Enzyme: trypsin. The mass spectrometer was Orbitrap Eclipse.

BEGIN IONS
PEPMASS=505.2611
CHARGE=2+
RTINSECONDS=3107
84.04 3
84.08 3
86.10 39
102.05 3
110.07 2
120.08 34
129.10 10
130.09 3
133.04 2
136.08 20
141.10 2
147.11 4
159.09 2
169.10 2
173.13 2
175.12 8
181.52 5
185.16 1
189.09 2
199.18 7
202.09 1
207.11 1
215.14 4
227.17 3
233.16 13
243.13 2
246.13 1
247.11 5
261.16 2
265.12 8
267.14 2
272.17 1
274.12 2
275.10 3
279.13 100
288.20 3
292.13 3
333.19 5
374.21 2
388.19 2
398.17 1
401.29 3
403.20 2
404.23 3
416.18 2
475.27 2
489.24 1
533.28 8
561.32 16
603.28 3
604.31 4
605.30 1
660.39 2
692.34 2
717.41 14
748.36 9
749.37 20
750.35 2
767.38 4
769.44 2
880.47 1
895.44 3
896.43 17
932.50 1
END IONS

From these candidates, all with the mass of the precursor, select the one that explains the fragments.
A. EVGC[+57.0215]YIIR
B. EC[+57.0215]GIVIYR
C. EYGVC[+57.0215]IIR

C, which is EYGVC[+57.0215]IIR. Counting the matched b and y ions gives 4 for A, 2 for B and 7 for C.

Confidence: secure
Identified fragments:
- y1, 175.12
- y2, 288.20
- y3, 401.29
- y4, 561.32
- y5, 660.39
- y6, 717.41
- y7, 880.47
- b2-H2O, 275.10
- a1, 102.05
- a2, 265.12
- E-H2O immonium, 84.04
- L/I immonium, 86.10
- C(cam) immonium, 133.04
- Y immonium, 136.08